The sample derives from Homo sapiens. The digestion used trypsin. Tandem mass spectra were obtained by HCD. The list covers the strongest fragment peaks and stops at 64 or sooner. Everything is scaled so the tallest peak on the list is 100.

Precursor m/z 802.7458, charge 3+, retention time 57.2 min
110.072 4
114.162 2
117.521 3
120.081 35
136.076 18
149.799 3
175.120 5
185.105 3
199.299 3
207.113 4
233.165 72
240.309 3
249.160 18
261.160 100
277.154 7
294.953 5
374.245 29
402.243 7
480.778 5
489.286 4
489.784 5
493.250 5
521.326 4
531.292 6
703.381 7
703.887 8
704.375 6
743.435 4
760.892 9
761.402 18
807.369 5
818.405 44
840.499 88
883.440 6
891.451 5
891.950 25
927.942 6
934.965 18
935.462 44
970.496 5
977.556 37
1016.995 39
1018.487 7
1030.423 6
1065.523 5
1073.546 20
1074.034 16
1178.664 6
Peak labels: 110.072 -> imm H; 120.081 -> imm F; 136.076 -> imm Y; 175.120 -> y_1; 233.165 -> a_2; 249.160 -> int. LY-28; 261.160 -> b_2; 277.154 -> int. LY; 374.245 -> b_3; 402.243 -> y_3; 489.286 -> y_8^2; 531.292 -> y_4; 703.381 -> y_12^2; 703.887 -> y_12^2 isotope; 743.435 -> y_6; 760.892 -> y_13^2; 818.405 -> y_14^2; 840.499 -> y_7; 883.440 -> y_15-17^2; 891.950 -> y_15^2; 935.462 -> y_16^2; 977.556 -> y_8; 1016.995 -> y_17^2; 1073.546 -> y_18^2
Peptide: LFLYSFN(deam)DNNSIHPLVEVQR
Confidence in the match: medium, 70%
Competing matches: LFLYSFNDN(deam)NSIHPLVEVQR (very low, 15%); LFLYSFNDNN(deam)SIHPLVEVQR (very low, 10%)
The site of the modification is ambiguous.
Source protein: Diphthine methyltransferase (DPH7, Q9BTV6)
Taxon: Homo sapiens